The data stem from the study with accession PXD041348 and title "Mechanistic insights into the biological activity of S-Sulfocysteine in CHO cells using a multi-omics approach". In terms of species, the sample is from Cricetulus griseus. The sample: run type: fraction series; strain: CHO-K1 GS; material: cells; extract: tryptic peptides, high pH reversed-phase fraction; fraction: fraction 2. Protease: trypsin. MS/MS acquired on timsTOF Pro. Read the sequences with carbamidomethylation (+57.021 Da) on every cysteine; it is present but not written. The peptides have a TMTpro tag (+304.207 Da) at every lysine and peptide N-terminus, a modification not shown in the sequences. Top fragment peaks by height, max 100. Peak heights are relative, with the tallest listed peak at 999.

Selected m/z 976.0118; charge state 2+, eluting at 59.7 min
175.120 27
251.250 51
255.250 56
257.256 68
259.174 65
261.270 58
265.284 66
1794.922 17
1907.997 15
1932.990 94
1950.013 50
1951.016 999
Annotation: {"y1+ +R": 175.120, "parent+": 1951.016}
ID: LQSIGTENTEENRR - 0.60